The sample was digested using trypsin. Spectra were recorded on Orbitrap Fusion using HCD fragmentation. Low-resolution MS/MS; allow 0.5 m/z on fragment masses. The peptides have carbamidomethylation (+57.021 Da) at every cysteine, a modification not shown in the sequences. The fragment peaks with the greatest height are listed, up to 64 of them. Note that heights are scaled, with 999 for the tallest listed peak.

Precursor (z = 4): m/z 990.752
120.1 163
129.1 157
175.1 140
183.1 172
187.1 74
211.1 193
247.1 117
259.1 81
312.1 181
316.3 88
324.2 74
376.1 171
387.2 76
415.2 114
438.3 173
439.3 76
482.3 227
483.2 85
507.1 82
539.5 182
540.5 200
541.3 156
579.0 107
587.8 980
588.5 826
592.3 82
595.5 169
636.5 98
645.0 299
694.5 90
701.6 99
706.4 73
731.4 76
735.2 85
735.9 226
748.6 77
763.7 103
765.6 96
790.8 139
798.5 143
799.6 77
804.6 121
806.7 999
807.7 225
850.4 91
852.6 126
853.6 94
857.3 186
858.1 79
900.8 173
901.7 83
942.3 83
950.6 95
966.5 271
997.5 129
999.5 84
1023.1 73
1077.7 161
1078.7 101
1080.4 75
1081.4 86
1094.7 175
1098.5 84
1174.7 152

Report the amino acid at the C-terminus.
R (arginine).

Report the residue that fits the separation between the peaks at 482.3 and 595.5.
The two peaks differ by 113.2; this matches leucine or isoleucine (L/I), residue mass 113.1.

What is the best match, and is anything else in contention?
{"MDEMKGGTFTISNGGVFGSLMSTPIINPPQSAVLGLHR": "99%"}

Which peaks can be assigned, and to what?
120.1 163 immonium F
129.1 157 n/a
175.1 140 y1
183.1 172 n/a
187.1 74 n/a
211.1 193 n/a
247.1 117 b2
259.1 81 n/a
312.1 181 y2
316.3 88 n/a
324.2 74 n/a
376.1 171 b3
387.2 76 n/a
415.2 114 n/a
438.3 173 n/a
439.3 76 n/a
482.3 227 y4
483.2 85 y4 13C
507.1 82 b4
539.5 182 y10^2+
540.5 200 n/a
541.3 156 n/a
579.0 107 n/a
587.8 980 y11^2+
588.5 826 n/a
592.3 82 n/a
595.5 169 y5
636.5 98 n/a
645.0 299 y12^2+
694.5 90 y6
701.6 99 y13^2+
706.4 73 n/a
731.4 76 b7-18
735.2 85 b14^2+
735.9 226 n/a
748.6 77 y7-17
763.7 103 n/a
765.6 96 y7
790.8 139 n/a
798.5 143 n/a
799.6 77 n/a
804.6 121 n/a
806.7 999 y15^2+
807.7 225 n/a
850.4 91 b8
852.6 126 y8
853.6 94 n/a
857.3 186 y16^2+
858.1 79 n/a
900.8 173 y17^2+
901.7 83 n/a
942.3 83 n/a
950.6 95 n/a
966.5 271 n/a
997.5 129 b9
999.5 84 n/a
1023.1 73 n/a
1077.7 161 y10
1078.7 101 y10 13C
1080.4 75 b10-18
1081.4 86 b21^2+ or b10-17
1094.7 175 y21^2+
1098.5 84 b10
1174.7 152 y11

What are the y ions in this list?
y1, y2, y4, y5, y6, y7, y8, y10, y11, y12, y13, y15, y16, y17 and y21.

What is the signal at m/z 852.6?
The peak at m/z 852.6 belongs to y8, i.e. the last 8 residues (SAVLGLHR), charge 1+.